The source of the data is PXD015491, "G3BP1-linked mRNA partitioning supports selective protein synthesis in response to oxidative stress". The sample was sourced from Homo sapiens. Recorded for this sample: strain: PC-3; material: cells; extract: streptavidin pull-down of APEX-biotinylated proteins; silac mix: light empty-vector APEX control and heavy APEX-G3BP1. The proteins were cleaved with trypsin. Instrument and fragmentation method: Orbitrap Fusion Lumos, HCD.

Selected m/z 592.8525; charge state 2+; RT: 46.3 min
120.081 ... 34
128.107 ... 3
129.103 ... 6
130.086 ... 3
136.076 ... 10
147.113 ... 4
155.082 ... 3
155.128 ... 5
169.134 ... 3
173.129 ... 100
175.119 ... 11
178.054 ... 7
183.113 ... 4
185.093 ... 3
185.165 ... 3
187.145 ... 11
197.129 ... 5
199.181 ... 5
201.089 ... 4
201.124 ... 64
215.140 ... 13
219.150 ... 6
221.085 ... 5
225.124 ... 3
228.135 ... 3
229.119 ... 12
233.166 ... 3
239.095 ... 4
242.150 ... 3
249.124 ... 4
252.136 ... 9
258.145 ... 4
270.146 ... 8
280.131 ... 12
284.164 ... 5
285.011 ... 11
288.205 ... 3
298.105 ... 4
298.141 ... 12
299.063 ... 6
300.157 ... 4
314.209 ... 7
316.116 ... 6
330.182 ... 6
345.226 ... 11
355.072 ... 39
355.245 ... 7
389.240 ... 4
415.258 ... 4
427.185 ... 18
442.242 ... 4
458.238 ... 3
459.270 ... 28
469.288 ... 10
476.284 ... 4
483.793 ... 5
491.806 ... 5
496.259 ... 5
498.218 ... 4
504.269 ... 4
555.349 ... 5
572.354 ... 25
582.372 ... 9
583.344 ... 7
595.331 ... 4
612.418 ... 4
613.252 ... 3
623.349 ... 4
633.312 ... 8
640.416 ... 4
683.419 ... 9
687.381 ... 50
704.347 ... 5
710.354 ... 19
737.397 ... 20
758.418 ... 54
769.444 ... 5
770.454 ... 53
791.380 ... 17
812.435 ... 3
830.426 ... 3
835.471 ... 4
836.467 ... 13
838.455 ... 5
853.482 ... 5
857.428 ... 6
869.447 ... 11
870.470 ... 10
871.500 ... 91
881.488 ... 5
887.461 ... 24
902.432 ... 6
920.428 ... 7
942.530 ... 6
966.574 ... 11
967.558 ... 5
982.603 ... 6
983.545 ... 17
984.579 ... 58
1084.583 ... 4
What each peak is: [(155.128, "y1+ +K[+8.0142]"), (355.245, "y3+ +SI"), (469.288, "y4+ +N"), (582.372, "y5+ +I"), (683.419, "y6+ +T"), (770.454, "y7+ +S"), (871.500, "y8+ +T"), (984.579, "y9+ +L"), (201.124, "b2+ +SL"), (314.209, "b3+ +L"), (415.258, "b4+ +T"), (853.482, "y8-H2O+"), (966.574, "y9-H2O+"), (967.558, "y9-NH3+"), (483.793, "y9-H2O++"), (183.113, "b2-H2O+"), (173.129, "a2+")]
Putative peptide: SLLTSTINSIK[+8.0142]
Confidence: 0.99
Formula: C45[13C]6H93N11[15N]2O18
Monoisotopic mass: 1183.6904 Da
Precursor mass error: +0.1 ppm
Intensity explained: 37%
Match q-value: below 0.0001
Order not shown by the fragments: S1-L2, S9-I10